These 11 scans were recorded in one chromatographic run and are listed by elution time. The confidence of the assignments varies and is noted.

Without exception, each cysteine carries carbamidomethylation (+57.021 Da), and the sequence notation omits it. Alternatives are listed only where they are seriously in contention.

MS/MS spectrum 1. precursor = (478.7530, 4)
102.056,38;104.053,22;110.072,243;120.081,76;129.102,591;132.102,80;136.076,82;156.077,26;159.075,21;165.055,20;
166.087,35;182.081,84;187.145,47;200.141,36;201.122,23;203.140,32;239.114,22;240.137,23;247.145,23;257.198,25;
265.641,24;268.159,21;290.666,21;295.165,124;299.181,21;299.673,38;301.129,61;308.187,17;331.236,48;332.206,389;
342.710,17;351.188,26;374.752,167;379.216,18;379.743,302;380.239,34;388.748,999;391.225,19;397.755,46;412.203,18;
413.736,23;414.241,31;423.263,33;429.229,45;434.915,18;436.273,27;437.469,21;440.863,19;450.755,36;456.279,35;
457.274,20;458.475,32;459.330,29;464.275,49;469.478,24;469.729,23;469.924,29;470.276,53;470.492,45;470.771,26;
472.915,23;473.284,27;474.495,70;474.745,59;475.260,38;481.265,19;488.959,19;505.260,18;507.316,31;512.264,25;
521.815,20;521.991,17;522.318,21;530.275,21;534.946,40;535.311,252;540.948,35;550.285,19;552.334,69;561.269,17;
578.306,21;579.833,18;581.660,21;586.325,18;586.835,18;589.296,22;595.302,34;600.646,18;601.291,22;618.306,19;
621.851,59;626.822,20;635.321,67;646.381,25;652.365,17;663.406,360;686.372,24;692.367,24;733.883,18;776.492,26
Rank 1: KYHTINGHNCEVKKAL
Confidence: highly likely, 90%
Alternative assignments: none found
PTMs: only the fixed ones | Chemical formula: C83H134N26O24S
Peaks accounted for:
- 132.102: y1
- 203.140: y2
- 331.236: y3
- 459.330: y4
- 481.265: y8^2+
- 578.306: y10^2+
- 635.321: y11^2+
- 540.948: y14^3+
- 595.302: y15^3+
- 429.229: b3
- 530.275: b4
- 265.641: b4^2+
- 733.883: y13-NH3^2+
- 412.203: b3-NH3
- 512.264: b4-H2O
- 474.495: prec-NH3^4+
- 102.056: immonium E
- 110.072: immonium H
- 136.076: immonium Y
- 474.745: prec-NH3^4+ 13C

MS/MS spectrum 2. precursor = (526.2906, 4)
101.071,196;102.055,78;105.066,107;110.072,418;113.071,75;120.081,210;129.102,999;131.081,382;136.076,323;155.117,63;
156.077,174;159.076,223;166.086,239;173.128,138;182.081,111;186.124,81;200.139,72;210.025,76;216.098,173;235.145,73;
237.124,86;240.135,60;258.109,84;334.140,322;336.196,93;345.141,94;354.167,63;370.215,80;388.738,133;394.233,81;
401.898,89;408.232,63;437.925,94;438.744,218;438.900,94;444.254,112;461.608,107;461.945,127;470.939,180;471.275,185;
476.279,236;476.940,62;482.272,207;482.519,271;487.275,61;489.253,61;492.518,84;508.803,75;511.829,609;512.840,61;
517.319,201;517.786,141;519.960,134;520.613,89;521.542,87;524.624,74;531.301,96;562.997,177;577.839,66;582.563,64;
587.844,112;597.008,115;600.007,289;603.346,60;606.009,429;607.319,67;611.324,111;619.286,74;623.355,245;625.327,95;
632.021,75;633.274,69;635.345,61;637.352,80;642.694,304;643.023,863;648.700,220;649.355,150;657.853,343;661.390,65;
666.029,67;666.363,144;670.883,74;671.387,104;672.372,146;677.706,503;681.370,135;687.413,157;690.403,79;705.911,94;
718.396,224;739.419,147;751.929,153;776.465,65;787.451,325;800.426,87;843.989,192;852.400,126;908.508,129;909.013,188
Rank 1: ASQELAEKALGKHKERIGH
Confidence: almost certain, 99%
Alternative assignments: none found
PTMs: none | Chemical formula: C90H152N30O28
Peaks accounted for:
- 156.077: y1
- 611.324: y5
- 739.419: y6
- 370.215: y6^2+
- 438.744: y7^2+
- 531.301: y9^2+
- 587.844: y10^2+
- 623.355: y11^2+
- 687.413: y12^2+
- 751.929: y13^2+
- 787.451: y14^2+
- 843.989: y15^2+
- 562.997: y15^3+
- 908.508: y16^2+
- 606.009: y16^3+
- 648.700: y17^3+
- 677.706: y18^3+
- 159.076: b2
- 131.081: a2
- 345.141: int(SQE)
- 101.071: immonium Q
- 102.055: immonium E
- 110.072: immonium H
- 909.013: y16^2+ 13C

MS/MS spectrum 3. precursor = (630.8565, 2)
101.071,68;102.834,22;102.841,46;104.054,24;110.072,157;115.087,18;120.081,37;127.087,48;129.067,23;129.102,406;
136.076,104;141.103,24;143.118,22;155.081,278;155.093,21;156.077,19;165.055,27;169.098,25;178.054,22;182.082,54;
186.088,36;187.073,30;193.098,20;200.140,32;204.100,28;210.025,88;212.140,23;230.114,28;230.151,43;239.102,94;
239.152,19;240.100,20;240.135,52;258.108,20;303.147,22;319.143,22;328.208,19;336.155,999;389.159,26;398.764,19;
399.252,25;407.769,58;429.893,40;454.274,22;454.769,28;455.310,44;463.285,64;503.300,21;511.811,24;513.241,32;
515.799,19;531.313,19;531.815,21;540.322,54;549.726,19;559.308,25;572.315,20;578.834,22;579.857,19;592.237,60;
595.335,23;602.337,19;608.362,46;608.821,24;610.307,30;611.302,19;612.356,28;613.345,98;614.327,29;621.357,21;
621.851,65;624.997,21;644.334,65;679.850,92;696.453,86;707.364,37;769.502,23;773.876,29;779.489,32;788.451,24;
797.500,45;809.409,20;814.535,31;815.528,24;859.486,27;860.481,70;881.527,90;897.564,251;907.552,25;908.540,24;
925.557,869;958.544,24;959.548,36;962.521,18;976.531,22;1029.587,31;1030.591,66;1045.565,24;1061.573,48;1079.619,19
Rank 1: AKVRIQTQPGY
Confidence: almost certain, 99%
Alternative assignments: none found
PTMs: none | Chemical formula: C56H93N17O16
Peaks accounted for:
- 182.082: y1
- 239.102: y2
- 336.155: y3
- 962.521: y8
- 1061.573: y9
- 595.335: y10^2+
- 200.140: b2
- 455.310: b4
- 696.453: b6
- 797.500: b7
- 399.252: b7^2+
- 925.557: b8
- 463.285: b8^2+
- 511.811: b9^2+
- 1079.619: b10
- 540.322: b10^2+
- 779.489: b7-H2O
- 907.552: b8-H2O
- 908.540: b8-NH3
- 454.274: b8-H2O^2+
- 454.769: b8-NH3^2+
- 503.300: b9-NH3^2+
- 531.313: b10-H2O^2+
- 531.815: b10-NH3^2+
- 769.502: a7
- 897.564: a8
- 621.851: prec-H2O^2+
- 127.087: int(PG-CO)
- 155.081: int(PG)
- 230.114: int(QT)
- 101.071: immonium Q
- 136.076: immonium Y

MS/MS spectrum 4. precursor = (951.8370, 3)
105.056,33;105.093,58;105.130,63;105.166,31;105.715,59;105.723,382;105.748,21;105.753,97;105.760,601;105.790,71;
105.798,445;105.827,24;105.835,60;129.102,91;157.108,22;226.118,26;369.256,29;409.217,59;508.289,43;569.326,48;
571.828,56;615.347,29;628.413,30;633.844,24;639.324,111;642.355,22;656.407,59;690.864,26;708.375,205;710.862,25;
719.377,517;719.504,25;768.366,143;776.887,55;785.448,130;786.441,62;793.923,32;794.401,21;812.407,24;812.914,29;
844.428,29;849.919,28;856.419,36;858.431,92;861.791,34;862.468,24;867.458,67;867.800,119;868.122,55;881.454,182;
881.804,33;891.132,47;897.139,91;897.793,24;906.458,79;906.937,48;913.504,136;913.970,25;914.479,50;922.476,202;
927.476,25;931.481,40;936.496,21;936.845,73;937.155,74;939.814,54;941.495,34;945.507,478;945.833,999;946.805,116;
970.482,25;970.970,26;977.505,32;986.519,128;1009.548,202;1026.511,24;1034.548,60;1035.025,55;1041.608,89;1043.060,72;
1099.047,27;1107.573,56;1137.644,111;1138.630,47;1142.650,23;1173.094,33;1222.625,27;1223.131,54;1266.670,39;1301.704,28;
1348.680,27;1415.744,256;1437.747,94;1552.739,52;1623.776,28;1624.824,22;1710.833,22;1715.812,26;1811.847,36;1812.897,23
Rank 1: RVISSIEQKTSADGNEKKIEMVRAY with an M+1 precursor
Confidence: almost certain, 99%
Alternative assignments: none found
PTMs: none | Chemical formula: C121H206N36O41S
Peaks accounted for:
- 409.217: y3
- 508.289: y4
- 639.324: y5
- 768.366: y6
- 881.454: y7
- 1009.548: y8
- 1137.644: y9
- 569.326: y9^2+
- 1266.670: y10
- 633.844: y10^2+
- 690.864: y11^2+
- 1437.747: y12
- 719.377: y12^2+
- 776.887: y13^2+
- 812.407: y14^2+
- 1710.833: y15
- 906.458: y16^2+
- 970.482: y17^2+
- 1099.047: y19^2+
- 1348.680: y24^2+
- 369.256: b3
- 656.407: b6
- 785.448: b7
- 913.504: b8
- 1041.608: b9
- 1142.650: b10
- 571.828: b10^2+
- 615.347: b11^2+
- 1415.744: b13
- 708.375: b13^2+
- 793.923: b15^2+
- 858.431: b16^2+
- 922.476: b17^2+
- 986.519: b18^2+
- 1043.060: b19^2+
- 1107.573: b20^2+
- 1173.094: b21^2+
- 1222.625: b22^2+
- 710.862: y12-NH3^2+
- 642.355: b12-NH3^2+
- 849.919: b16-NH3^2+
- 913.970: b17-NH3^2+
- 977.505: b18-H2O^2+
- 628.413: a6
- 945.507: prec-H2O^3+
- 945.833: prec-NH3^3+
- 812.914: y14^2+ 13C
- 914.479: b17-NH3^2+ 13C
- 1223.131: b22^2+ 13C

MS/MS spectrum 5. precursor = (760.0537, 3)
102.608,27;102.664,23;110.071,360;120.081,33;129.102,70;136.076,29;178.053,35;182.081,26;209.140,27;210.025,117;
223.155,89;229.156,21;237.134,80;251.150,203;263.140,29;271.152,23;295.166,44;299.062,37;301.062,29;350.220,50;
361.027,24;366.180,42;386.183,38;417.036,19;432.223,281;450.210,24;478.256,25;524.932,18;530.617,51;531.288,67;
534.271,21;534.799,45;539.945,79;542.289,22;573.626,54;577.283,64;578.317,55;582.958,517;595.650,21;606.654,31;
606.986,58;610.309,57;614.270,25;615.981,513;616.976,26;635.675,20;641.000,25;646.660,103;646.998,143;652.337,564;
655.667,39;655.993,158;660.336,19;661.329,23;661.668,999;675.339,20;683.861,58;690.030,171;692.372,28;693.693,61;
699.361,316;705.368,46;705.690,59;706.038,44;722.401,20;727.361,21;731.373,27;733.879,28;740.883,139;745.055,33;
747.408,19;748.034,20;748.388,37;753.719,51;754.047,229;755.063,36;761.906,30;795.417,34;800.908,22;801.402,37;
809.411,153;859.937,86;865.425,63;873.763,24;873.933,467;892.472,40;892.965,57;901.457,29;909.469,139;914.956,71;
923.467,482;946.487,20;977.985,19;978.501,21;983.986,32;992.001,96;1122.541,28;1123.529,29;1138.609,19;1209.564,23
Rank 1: NRDRTQIALSPNNHEVHIY with an M+1 precursor
Confidence: almost certain, 99%
Alternative assignments: none found
PTMs: none | Chemical formula: C97H153N33O31
Peaks accounted for:
- 182.081: y1
- 295.166: y2
- 432.223: y3
- 531.288: y4
- 660.336: y5
- 1122.541: y9
- 1209.564: y10
- 946.487: y16^2+
- 271.152: b2
- 386.183: b3
- 478.256: b8^2+
- 534.799: b9^2+
- 578.317: b10^2+
- 683.861: b12^2+
- 740.883: b13^2+
- 809.411: b14^2+
- 873.933: b15^2+
- 923.467: b16^2+
- 992.001: b17^2+
- 859.937: y15-NH3^2+
- 1138.609: b10-NH3
- 675.339: b12-NH3^2+
- 800.908: b14-NH3^2+
- 865.425: b15-NH3^2+
- 914.956: b16-NH3^2+
- 753.719: prec-H2O^3+
- 754.047: prec-NH3^3+
- 350.220: int(VHI)
- 110.071: immonium H
- 136.076: immonium Y

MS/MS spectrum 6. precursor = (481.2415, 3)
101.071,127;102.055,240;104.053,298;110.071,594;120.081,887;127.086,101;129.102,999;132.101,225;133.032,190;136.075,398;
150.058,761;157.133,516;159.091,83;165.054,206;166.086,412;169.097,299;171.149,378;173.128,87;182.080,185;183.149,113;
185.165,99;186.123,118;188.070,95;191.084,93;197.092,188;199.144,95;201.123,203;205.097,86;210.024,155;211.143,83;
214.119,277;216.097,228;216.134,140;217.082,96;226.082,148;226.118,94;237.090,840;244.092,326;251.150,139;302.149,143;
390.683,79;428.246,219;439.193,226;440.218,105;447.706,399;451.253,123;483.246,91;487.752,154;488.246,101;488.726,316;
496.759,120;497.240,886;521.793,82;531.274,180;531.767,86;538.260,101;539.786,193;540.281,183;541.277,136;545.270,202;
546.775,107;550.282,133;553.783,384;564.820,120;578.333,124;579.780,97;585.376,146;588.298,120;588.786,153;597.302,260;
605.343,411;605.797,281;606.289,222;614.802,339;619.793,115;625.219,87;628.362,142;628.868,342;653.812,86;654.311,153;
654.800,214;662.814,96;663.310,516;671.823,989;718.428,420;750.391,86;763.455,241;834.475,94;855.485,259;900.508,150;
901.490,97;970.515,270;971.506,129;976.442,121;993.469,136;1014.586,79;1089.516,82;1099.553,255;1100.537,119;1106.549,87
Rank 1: VNEEDHLRVISM
Confidence: almost certain, 99%
Alternative assignments: none found
PTMs: none | Chemical formula: C60H100N18O21S
Peaks accounted for:
- 150.058: y1
- 237.090: y2
- 605.343: y5
- 718.428: y6
- 855.485: y7
- 428.246: y7^2+
- 970.515: y8
- 1099.553: y9
- 550.282: y9^2+
- 614.802: y10^2+
- 671.823: y11^2+
- 214.119: b2
- 993.469: b8
- 497.240: b8^2+
- 546.775: b9^2+
- 541.277: y9-H2O^2+
- 605.797: y10-H2O^2+
- 606.289: y10-NH3^2+
- 662.814: y11-H2O^2+
- 663.310: y11-NH3^2+
- 197.092: b2-NH3
- 976.442: b8-NH3
- 488.726: b8-NH3^2+
- 538.260: b9-NH3^2+
- 186.123: a2
- 173.128: int(IS-CO)
- 201.123: int(IS)
- 216.097: int(NE-CO)
- 226.082: int(NE-H2O)
- 244.092: int(NE)
- 251.150: int(HL)
- 102.055: immonium E
- 104.053: immonium M
- 110.071: immonium H

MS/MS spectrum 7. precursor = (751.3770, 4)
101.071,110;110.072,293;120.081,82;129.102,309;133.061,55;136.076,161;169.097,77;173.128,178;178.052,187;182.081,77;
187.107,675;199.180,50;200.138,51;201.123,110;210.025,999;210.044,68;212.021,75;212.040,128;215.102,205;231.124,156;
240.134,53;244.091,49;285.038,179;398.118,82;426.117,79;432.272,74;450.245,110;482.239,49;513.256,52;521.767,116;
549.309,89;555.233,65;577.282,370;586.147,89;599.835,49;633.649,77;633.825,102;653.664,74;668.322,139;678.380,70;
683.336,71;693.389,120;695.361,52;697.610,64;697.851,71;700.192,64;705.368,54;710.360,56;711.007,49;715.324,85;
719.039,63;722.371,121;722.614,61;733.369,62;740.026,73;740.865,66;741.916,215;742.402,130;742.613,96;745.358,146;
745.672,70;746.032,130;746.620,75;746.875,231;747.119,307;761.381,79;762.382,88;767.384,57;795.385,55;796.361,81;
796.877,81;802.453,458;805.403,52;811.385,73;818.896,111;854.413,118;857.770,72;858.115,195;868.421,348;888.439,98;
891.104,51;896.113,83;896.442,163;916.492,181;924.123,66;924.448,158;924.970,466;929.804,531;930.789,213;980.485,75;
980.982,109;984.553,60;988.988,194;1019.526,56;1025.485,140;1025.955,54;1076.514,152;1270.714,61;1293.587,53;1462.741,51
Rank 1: DVTDSRITHQIVDRPGQQTSVIGRCY with an M+1 precursor
Confidence: almost certain, 99%
Alternative assignments: none found
PTMs: only the fixed ones | Chemical formula: C125H205N41O43S
Peaks accounted for:
- 182.081: y1
- 555.233: y4
- 668.322: y5
- 767.384: y6
- 854.413: y7
- 683.336: y12^2+
- 761.381: y13^2+
- 818.896: y14^2+
- 868.421: y15^2+
- 924.970: y16^2+
- 988.988: y17^2+
- 705.368: y18^3+
- 857.770: y22^3+
- 896.113: y23^3+
- 929.804: y24^3+
- 722.371: y25^4+
- 215.102: b2
- 888.439: b8
- 1025.485: b9
- 513.256: b9^2+
- 577.282: b10^2+
- 633.825: b11^2+
- 740.865: b13^2+
- 980.485: y17-NH3^2+
- 1462.741: b13-H2O
- 187.107: a2
- 746.620: prec-H2O^4+
- 746.875: prec-NH3^4+
- 101.071: immonium Q
- 110.072: immonium H
- 136.076: immonium Y
- 747.119: prec-NH3^4+ 13C
- 896.442: y23^3+ 13C
- 980.982: y17-NH3^2+ 13C

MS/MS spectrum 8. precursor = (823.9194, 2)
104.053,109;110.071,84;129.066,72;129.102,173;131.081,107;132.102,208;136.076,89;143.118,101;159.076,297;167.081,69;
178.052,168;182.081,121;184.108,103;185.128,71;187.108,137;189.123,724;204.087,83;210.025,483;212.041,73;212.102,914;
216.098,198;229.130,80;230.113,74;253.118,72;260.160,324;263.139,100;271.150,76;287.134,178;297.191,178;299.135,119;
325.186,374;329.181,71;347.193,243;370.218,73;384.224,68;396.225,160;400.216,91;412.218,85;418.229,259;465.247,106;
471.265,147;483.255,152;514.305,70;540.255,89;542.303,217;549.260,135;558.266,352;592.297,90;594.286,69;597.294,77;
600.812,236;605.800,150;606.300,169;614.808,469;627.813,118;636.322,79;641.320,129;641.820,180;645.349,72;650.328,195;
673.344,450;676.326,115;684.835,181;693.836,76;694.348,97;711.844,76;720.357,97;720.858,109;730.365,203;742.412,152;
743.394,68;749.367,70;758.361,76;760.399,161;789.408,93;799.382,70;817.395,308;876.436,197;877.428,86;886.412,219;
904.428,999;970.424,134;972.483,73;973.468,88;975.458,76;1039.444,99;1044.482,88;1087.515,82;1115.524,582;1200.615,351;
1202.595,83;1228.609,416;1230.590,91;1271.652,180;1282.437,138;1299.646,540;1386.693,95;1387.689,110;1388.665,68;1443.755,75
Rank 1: GGRVTAMGSSPNIASAGL with an M+1 precursor
Confidence: almost certain, 99%
Alternative assignments: none found
PTMs: none | Chemical formula: C67H116N22O24S
Peaks accounted for:
- 132.102: y1
- 189.123: y2
- 260.160: y3
- 347.193: y4
- 418.229: y5
- 645.349: y7
- 742.412: y8
- 271.150: b3
- 370.218: b4
- 471.265: b5
- 542.303: b6
- 673.344: b7
- 730.365: b8
- 817.395: b9
- 904.428: b10
- 1115.524: b12
- 558.266: b12^2+
- 1228.609: b13
- 614.808: b13^2+
- 1299.646: b14
- 650.328: b14^2+
- 693.836: b15^2+
- 329.181: y4-H2O
- 400.216: y5-H2O
- 1087.515: y12-NH3
- 799.382: b9-H2O
- 886.412: b10-H2O
- 549.260: b12-H2O^2+
- 605.800: b13-H2O^2+
- 606.300: b13-NH3^2+
- 641.320: b14-H2O^2+
- 684.835: b15-H2O^2+
- 720.357: b16-H2O^2+
- 514.305: a6
- 876.436: a10
- 1200.615: a13
- 1271.652: a14
- 129.066: int(AG)
- 131.081: int(AS-CO)
- 159.076: int(AS)
- 184.108: int(PN-CO)
- 185.128: int(IA)
- 212.102: int(PN)
- 216.098: int(SAG)
- 230.113: int(ASA)
- 287.134: int(ASAG)
- 299.135: int(SPN)
- 325.186: int(PNI)
- 396.225: int(PNIA)
- 412.218: int(SPNI)
- 483.255: int(PNIAS)
- 104.053: immonium M
- 641.820: b14-H2O^2+ 13C
- 720.858: b16-H2O^2+ 13C

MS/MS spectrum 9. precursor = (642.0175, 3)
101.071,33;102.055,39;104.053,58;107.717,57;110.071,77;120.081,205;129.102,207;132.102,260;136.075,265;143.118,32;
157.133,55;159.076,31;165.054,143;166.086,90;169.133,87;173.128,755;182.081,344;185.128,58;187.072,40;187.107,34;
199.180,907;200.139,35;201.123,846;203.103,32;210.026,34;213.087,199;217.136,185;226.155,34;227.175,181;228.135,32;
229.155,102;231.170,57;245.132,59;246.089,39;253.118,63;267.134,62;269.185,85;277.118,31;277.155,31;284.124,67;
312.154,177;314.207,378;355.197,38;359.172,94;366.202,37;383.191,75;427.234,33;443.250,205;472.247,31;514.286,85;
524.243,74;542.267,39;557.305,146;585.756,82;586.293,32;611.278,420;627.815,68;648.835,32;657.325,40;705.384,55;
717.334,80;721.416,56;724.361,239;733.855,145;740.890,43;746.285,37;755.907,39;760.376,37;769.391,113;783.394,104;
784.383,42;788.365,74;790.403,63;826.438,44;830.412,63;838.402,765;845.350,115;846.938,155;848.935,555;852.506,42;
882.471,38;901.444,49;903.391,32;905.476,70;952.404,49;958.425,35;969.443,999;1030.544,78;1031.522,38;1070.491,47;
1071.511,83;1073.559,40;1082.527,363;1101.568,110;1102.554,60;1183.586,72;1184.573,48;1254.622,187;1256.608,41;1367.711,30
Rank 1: LIGENCERVPKIAPDVL with an M+1 precursor
Confidence: almost certain, 99%
Alternative assignments: none found
PTMs: only the fixed ones | Chemical formula: C84H143N23O26S
Peaks accounted for:
- 132.102: y1
- 231.170: y2
- 443.250: y4
- 514.286: y5
- 852.506: y8
- 755.907: y13^2+
- 848.935: y15^2+
- 905.476: y16^2+
- 227.175: b2
- 1071.511: b9
- 648.835: b11^2+
- 705.384: b12^2+
- 740.890: b13^2+
- 846.938: b15^2+
- 199.180: a2
- 284.124: int(APD)
- 312.154: int(PDV)
- 383.191: int(APDV)
- 102.055: immonium E

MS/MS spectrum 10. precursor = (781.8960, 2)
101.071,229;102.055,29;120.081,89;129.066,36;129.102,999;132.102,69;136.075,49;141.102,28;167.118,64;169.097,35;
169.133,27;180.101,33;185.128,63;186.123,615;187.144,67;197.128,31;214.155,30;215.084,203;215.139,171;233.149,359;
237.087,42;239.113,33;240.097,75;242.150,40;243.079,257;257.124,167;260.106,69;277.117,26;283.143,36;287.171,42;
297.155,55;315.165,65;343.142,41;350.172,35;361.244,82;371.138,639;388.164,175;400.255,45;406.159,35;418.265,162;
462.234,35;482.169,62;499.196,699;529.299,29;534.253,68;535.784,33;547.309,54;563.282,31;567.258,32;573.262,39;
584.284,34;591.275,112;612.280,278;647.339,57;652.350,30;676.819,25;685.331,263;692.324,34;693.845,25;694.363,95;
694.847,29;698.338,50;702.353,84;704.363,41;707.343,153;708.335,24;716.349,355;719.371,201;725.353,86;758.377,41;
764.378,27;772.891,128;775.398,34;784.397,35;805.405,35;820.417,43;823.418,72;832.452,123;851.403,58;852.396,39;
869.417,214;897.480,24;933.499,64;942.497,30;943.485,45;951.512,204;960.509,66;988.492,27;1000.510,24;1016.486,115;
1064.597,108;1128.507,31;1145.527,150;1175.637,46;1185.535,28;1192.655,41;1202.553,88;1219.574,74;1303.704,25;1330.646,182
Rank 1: CVQ(-nh3)QLKEFEGKTL
Confidence: more likely than not, 70%
Alternative assignments: CVQQ(-nh3)LKEFEGKTL - less likely, 5%; other - less likely, 25%
Localization is not certain.
Peaks accounted for, assuming the first:
- 132.102: y1
- 233.149: y2
- 361.244: y3
- 418.265: y4
- 547.309: y5
- 823.418: y7
- 951.512: y8
- 1064.597: y9
- 1192.655: y10
- 652.350: y11^2+
- 260.106: b2
- 371.138: b3
- 499.196: b4
- 612.280: b5
- 869.417: b7
- 1016.486: b8
- 1145.527: b9
- 573.262: b9^2+
- 1202.553: b10
- 1330.646: b11
- 716.349: b12^2+
- 215.139: y2-H2O
- 400.255: y4-H2O
- 529.299: y5-H2O
- 805.405: y7-H2O
- 933.499: y8-H2O
- 1175.637: y10-NH3
- 482.169: b4-NH3
- 851.403: b7-H2O
- 852.396: b7-NH3
- 1128.507: b9-NH3
- 707.343: b12-H2O^2+
- 343.142: a3
- 584.284: a5
- 988.492: a8
- 772.891: prec-H2O^2+
- 186.123: int(GK)
- 214.155: int(QL-CO)
- 240.097: int(Q(-nh3)Q)
- 242.150: int(QL)
- 277.117: int(EF)
- 287.171: int(GKT)
- 297.155: int(EGK-H2O)
- 315.165: int(EGK)
- 406.159: int(EFE)
- 462.234: int(FEGK)
- 534.253: int(KEFE)
- 101.071: immonium Q
- 102.055: immonium E
- 120.081: immonium F

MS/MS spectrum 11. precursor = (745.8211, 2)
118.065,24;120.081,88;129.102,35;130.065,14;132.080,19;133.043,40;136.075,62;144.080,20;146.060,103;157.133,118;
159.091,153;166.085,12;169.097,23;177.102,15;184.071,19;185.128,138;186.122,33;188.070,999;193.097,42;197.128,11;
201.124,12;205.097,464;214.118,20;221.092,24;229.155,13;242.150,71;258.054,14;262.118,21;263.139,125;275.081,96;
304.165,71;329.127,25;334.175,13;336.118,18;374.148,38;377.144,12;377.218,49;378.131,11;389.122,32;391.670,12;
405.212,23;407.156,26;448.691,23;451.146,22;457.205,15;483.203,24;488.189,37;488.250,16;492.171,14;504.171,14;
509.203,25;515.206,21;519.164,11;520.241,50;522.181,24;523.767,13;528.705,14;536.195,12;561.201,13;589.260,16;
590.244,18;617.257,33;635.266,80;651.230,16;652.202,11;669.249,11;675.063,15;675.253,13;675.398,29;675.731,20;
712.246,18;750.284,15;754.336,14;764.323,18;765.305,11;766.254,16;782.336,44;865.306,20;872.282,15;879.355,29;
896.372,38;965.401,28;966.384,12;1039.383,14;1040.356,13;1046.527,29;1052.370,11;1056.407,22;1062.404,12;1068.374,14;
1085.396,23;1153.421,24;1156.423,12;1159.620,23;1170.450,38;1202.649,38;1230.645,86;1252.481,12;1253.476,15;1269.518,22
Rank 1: LAGYDDFNCNIW with an M+3 precursor
Confidence: almost certain, 99%
Alternative assignments: none found
PTMs: only the fixed ones | Chemical formula: C67H90N16O21S
Peaks accounted for:
- 205.097: y1
- 185.128: b2
- 242.150: b3
- 405.212: b4
- 520.241: b5
- 635.266: b6
- 782.336: b7
- 896.372: b8
- 1056.407: b9
- 1170.450: b10
- 617.257: b6-H2O
- 764.323: b7-H2O
- 879.355: b8-NH3
- 1039.383: b9-NH3
- 1153.421: b10-NH3
- 157.133: a2
- 377.218: a4
- 754.336: a7
- 336.118: int(GYD)
- 377.144: int(DFN)
- 378.131: int(DDF)
- 389.122: int(NCN)
- 407.156: int(AGYD)
- 451.146: int(GYDD)
- 492.171: int(DDFN)
- 536.195: int(FNCN)
- 120.081: immonium F
- 133.043: immonium C(cam)
- 136.075: immonium Y
- 159.091: immonium W

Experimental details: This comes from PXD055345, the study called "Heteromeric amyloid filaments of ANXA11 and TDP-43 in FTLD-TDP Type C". Species of origin: Homo sapiens. Conditions of this sample: material: prefrontal cortex, sarkosyl-insoluble filament extract; clinical group: FTLD-TDP type C; extract: sarkosyl-insoluble, chymotrypsin digest; fraction: 4. The digest was prepared with chymotrypsin. Spectra were recorded on Q Exactive Plus using HCD fragmentation.